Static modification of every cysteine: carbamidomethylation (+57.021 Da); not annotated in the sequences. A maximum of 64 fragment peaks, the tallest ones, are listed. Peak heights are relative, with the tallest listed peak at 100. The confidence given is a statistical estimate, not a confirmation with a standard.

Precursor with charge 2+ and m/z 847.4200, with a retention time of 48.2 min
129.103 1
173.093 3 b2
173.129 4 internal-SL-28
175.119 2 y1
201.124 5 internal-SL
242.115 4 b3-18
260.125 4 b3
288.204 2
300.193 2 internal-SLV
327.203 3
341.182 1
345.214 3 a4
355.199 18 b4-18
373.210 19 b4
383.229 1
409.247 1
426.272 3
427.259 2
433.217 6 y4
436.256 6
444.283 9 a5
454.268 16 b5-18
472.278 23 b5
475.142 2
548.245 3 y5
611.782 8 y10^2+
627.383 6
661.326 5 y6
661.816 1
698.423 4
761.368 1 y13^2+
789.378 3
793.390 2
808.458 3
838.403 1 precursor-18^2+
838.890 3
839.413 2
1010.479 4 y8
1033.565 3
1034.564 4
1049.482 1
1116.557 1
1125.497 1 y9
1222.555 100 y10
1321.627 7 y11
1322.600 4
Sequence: TASLVPDYWIDGSNR, probability 99%
Chemical formula: C75H112N20O25
Monoisotopic mass: 1692.8107 Da
Precursor error: +8.7 ppm
Explained intensity: 80%
Protein match: Calcium/calmodulin-dependent protein kinase type IV (CAMK4, Q16566)
Position in protein: 25-39
Observed mass: 1692.825 Da

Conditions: The sample was prepared from Homo sapiens. Peptides were fragmented with HCD.